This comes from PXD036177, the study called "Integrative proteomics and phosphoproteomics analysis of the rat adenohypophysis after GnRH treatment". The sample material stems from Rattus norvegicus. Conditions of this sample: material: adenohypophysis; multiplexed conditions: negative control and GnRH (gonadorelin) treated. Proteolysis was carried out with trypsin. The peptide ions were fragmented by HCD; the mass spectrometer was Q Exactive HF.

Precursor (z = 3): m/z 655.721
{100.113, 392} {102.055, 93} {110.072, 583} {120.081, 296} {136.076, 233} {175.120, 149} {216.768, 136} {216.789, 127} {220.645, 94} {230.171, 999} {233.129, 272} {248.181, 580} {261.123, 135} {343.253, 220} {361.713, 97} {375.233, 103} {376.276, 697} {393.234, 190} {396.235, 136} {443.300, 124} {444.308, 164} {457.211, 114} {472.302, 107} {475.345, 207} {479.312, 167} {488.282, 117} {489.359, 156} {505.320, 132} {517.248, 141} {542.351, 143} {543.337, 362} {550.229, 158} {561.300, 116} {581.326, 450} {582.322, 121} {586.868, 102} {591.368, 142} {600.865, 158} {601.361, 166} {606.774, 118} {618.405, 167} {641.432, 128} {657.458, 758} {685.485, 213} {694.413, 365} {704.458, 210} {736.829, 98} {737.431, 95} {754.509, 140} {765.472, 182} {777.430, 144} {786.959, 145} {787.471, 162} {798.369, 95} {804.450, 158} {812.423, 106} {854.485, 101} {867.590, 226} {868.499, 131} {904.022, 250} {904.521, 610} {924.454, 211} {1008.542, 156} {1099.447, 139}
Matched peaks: [(376.276, "y1 +K(tmt)"), (505.320, "y2 +E"), (812.423, "y4 +C(cam)F"), (1008.542, "y6 +PV"), (737.431, "y10^2"), (786.959, "y11^2 +V"), (393.234, "b1 +(tmt)-Y"), (591.368, "b3 +VV"), (704.458, "b4 +L"), (479.312, "b6^2 +PR"), (102.055, "Imm-E"), (120.081, "Imm-F"), (136.076, "Imm-Y"), (230.171, "whole tag")]
Call: (tmt)-YVVLPRPVC(cam)FEK(tmt) (99%)
Mods: a TMT 6/10/11-plex tag on the N-terminus, carbamidomethylation on C9 and a TMT 6/10/11-plex tag on K12
Elemental formula: C87[13C]8H151N19[15N]2O21S
Calculated monoisotopic mass: 1964.1323 Da
Bond coverage: 8 of 11
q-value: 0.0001
Residues the ladder does not order: P5-R6, P7-V8, C9-F10